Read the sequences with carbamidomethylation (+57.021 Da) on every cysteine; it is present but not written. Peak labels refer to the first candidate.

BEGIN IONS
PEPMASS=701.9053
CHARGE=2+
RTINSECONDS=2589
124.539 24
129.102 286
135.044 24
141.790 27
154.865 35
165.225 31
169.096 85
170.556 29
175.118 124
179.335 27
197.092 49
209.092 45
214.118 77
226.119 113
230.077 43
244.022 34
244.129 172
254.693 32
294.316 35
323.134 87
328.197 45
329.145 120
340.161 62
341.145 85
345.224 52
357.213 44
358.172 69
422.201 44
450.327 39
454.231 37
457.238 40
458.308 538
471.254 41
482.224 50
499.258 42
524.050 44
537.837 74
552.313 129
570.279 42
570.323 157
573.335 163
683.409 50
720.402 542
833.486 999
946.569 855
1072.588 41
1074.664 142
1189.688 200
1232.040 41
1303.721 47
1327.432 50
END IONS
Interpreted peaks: y1+ 175.118 | y3+ 345.224 | y4+ 458.308 | y5+ 573.335 | y6+ 720.402 | y7+ 833.486 | y8+ 946.569 | y9+ 1074.664 | y9++ 537.837 | y10+ 1189.688 | b2+ 214.118 | b3+ 329.145 | b4+ 457.238 | b5+ 570.323 | b6+ 683.409 | y3-NH3+ 328.197 | b2-NH3+ 197.092 | b5-H2O+ 552.313 | int ND 230.077 | int DK 244.129 | int DKL 357.213 | int NDK 358.172 | int NDKL 471.254
Best hit: VNDKLLFDLGLR
P(correct): 0.99
Calculated mass: 1401.7980 Da; Intensity explained: 75%; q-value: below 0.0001; Source protein: TonB-dependent receptor, plug (Fjoh_1438, A5FJZ8); Position in protein: 585-596; Measured neutral mass: 1401.796 Da

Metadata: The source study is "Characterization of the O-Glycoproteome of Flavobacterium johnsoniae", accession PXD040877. Biological source: Flavobacterium johnsoniae UW101. Sample conditions: strain: UW101; extract: SDS-PAGE gel bands, trypsin digest. Digested with trypsin. MS/MS acquired on Orbitrap Fusion Lumos.